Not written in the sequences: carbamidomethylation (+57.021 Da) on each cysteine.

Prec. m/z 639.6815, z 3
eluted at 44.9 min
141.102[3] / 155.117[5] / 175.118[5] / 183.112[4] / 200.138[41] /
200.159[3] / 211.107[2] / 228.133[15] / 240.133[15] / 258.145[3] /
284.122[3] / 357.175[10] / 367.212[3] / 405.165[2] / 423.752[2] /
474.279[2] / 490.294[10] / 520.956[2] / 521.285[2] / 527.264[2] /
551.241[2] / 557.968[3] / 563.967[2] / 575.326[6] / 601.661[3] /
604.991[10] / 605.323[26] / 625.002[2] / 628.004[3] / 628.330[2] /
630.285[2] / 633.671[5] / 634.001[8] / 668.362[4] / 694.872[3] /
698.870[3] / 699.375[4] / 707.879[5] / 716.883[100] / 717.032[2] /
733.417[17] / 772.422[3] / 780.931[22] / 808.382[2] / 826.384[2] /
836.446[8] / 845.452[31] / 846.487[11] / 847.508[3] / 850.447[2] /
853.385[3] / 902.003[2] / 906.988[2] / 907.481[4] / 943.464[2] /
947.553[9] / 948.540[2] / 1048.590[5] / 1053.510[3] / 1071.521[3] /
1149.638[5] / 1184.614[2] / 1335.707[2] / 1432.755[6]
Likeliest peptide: NIEKPGETTTLKDTTIR
Assignment confidence: 0.99
Modifications: none
Precursor error: +0.6 ppm
Explained intensity: 82%
Backbone bonds with an ion: 13 of 16
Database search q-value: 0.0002
Neutral mass: 1916.023 Da
Residues the ladder does not order: G6-E7, T14-I16
Ions assigned: 175.118 y1 | 200.138 a2 | 211.107 b2-NH3 | 228.133 b2 | 240.133 EK-H2O internal | 258.145 EK internal | 284.122 PGE internal | 357.175 b3 | 367.212 y6²⁺ | 423.752 y7²⁺ | 474.279 y8²⁺ | 490.294 y4 | 520.956 y14³⁺ | 527.264 b10-H2O²⁺ | 563.967 y15³⁺ | 575.326 y10²⁺ | 601.661 y16³⁺ | 605.323 y5 | 633.671 parent-H2O³⁺ | 634.001 parent-NH3³⁺ | 668.362 y12²⁺ | 707.879 y13-H2O²⁺ | 716.883 y13²⁺ | 733.417 y6 | 772.422 y14-NH3²⁺ | 780.931 y14²⁺ | 836.446 y15-H2O²⁺ | 845.452 y15²⁺ | 902.003 y16²⁺ | 947.553 y8 | 1048.590 y9 | 1053.510 b10-H2O | 1071.521 b10 | 1149.638 y10 | 1184.614 b11 | 1335.707 y12 | 1432.755 y13

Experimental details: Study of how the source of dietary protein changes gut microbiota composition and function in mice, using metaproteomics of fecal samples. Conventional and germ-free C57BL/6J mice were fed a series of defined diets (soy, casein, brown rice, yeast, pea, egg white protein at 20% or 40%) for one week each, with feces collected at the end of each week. Digestion was done with trypsin. Fragmentation by HCD; spectra measured on Q Exactive HF.